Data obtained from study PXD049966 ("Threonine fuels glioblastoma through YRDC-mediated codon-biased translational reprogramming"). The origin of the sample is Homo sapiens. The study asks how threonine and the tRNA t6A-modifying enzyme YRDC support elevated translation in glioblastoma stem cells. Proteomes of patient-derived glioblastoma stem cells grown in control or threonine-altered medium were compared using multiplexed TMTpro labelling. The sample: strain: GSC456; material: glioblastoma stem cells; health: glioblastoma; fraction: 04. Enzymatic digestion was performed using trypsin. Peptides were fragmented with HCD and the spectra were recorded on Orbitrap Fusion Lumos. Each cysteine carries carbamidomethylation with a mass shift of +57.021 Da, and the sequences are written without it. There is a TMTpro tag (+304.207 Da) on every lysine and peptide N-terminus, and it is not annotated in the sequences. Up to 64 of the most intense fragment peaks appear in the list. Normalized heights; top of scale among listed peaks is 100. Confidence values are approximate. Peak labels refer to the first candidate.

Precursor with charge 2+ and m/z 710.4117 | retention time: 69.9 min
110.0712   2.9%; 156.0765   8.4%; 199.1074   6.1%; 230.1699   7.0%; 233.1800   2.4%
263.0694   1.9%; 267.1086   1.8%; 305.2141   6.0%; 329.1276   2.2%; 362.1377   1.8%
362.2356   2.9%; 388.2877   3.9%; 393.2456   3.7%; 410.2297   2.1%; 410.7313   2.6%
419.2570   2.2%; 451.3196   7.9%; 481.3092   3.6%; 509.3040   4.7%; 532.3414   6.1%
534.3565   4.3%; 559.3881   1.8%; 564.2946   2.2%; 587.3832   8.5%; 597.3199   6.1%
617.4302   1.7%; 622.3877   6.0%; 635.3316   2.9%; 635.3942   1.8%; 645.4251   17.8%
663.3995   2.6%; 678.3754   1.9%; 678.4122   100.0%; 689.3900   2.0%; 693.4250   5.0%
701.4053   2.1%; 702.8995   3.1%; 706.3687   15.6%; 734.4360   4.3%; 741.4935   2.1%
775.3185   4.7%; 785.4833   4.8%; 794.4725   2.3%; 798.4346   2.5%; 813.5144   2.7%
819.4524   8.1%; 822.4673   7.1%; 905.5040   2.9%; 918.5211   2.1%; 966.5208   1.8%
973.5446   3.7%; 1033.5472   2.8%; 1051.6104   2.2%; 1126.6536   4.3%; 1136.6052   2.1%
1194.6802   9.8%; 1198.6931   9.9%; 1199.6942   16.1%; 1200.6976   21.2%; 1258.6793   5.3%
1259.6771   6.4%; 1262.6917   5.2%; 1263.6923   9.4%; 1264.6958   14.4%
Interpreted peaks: y1 +K (451.3196) | y4 +AEM(ox) (798.4346) | b1 +G (362.2356) | b2 +F (509.3040) | b3 +L (622.3877) | b4 +A (693.4250) | b5 +E (822.4673) | y2-CH4SO (534.3565) | y3-CH4SO (663.3995) | y4-CH4SO (734.4360) | b6-CH4SO (905.5040) | a2 (481.3092) | a5 (794.4725) | precursor-CH4SO(2+) (678.4122) | precursor-H2O(2+) (701.4053) | cleaved tag (305.2141)
Peptide: GFLAEM(ox)K
Estimated probability: 90%
Modifications: oxidation on M6
Chemical formula: C52[13C]14H108N10[15N]4O17S
Precursor error: -0.0 ppm
Bonds covered: 6 of 6
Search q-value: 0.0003
Stretches of unproven order: none